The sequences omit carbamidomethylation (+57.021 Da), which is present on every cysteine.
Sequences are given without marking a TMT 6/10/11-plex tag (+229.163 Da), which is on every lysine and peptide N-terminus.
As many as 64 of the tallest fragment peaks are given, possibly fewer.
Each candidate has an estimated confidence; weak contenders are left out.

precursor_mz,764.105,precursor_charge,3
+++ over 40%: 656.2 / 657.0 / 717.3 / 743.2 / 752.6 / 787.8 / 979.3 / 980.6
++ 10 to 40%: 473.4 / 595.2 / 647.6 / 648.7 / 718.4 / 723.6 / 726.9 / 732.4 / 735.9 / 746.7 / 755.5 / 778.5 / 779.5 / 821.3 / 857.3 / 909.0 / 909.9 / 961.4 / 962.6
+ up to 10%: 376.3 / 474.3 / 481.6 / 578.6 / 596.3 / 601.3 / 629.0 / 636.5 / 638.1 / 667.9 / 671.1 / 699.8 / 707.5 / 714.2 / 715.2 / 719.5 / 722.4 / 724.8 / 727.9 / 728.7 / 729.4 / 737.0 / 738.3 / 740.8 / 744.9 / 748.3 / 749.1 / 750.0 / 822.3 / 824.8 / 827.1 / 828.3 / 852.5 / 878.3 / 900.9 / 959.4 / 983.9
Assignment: HIIEVGTPPTGNQPFPK
Estimated confidence: 99%
Modifications: only the fixed ones
Chemical formula: C100[13C]8H170N24[15N]2O28
Monoisotopic mass: 2289.2887 Da
Share of listed intensity explained: 43%
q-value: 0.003
From protein: Clathrin heavy chain 1 (CLTC, Q00610)
Residues: 229-245
Protein's organism: Homo sapiens
Peptide ends: one end was not made by the enzyme
Peak assignments:
717.3: y4
787.8: b13++
656.2: y10++
979.3: b7
718.4: y4 isotope
473.4: y2
778.5: b13-H2O++
909.9: b15++
723.6: b12++
961.4: b7-H2O
821.3: b5
376.3: y1
822.3: b5 isotope
722.4: b4
878.3: b6
474.3: y2 isotope
959.4: y6

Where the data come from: Sample origin: Homo sapiens. Recorded for this sample: run type: fraction series; material: hiPSC-derived pancreatic endocrine cells and adult pancreatic islets (mixed in TMT pool); extract: basic pH reversed-phase peptide fraction. The enzyme used for digestion was trypsin. The mass spectrometer used was Orbitrap Fusion, with CID as the fragmentation method. Fragment m/z values are accurate only to about 0.5.